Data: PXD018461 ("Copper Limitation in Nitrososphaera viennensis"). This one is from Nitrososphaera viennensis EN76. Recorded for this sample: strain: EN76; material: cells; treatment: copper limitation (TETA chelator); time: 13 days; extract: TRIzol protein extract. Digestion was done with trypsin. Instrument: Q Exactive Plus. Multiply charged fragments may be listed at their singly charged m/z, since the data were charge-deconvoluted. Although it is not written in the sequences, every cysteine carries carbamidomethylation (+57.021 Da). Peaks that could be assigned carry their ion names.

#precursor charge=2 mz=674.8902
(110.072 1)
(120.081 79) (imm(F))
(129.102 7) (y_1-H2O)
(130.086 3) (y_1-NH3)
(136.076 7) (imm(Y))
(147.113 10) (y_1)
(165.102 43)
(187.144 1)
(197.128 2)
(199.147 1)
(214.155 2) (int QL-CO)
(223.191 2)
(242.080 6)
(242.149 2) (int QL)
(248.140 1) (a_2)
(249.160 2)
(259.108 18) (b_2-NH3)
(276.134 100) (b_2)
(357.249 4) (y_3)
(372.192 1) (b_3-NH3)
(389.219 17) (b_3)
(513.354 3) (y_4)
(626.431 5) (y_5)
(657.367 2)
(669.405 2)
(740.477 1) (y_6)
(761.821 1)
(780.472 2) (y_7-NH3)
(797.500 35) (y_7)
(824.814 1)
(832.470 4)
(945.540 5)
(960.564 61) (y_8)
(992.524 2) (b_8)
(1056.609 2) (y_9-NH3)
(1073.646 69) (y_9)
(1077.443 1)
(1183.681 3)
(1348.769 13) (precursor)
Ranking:
- FQLYGNLRPIK (0.99)
Modifications: none
Precursor error: -0.3 ppm
Matched intensity: 85%
Protein: Putative isocitrate/isopropylmalate dehydrogenase (icd, A0A060HKT0)
Location: 94-104
Residues whose order the peaks leave open: F1-Q2, P9-I10